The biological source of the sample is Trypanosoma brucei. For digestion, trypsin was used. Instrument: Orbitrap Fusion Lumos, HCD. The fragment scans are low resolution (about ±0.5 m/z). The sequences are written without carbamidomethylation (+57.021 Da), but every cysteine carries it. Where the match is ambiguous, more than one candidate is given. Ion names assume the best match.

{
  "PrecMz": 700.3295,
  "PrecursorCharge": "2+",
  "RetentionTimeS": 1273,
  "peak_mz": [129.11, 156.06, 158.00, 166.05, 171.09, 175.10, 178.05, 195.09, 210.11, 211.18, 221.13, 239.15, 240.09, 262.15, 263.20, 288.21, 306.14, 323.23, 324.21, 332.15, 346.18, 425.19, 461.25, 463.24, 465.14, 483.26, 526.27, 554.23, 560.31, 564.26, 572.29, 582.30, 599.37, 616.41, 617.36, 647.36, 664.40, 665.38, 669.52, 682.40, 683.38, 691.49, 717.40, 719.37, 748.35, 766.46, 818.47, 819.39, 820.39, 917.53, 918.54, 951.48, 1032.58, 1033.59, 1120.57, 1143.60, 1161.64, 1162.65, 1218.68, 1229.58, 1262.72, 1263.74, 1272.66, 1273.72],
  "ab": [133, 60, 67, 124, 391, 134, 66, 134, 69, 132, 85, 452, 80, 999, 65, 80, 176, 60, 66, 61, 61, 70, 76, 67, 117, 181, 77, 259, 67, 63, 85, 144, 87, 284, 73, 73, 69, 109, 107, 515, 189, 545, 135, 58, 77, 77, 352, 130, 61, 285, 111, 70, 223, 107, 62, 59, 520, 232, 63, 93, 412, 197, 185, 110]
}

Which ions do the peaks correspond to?
| m/z | ion |
|---|---|
| 175.10 | y1 |
| 262.15 | y2 |
| 616.41 | y6 |
| 717.40 | y7 |
| 818.47 | y8 |
| 917.53 | y9 |
| 1032.58 | y10 |
| 1161.64 | y11 |
| 1262.72 | y12 |
| 239.15 | b2 |
| 483.26 | b4 |
| 582.30 | b5 |
| 683.38 | b6 |
| 599.37 | y6-NH3 |
| 1143.60 | y11-H2O |
| 572.29 | y11-H2O^2 |
| 221.13 | b2-H2O |
| 465.14 | b4-H2O |
| 564.26 | b5-H2O |
| 665.38 | b6-H2O |
| 766.46 | b7-H2O |
| 1120.57 | b11-H2O |
| 211.18 | a2 |
| 554.23 | a5 |
| 691.49 | precursor-H2O^2 |
| 617.36 | y6 M+1 |
| 819.39 | y8 M+1 |
| 918.54 | y9 M+1 |
| 1033.59 | y10 M+1 |
| 1162.65 | y11 M+1 |
| 1263.74 | y12 M+1 |

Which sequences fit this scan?
HTEDVTTPAADSR - very strong, 99%

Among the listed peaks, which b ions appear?
b2, b4, b5 and b6.

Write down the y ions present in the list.
y1, y2, y6, y7, y8, y9, y10, y11 and y12.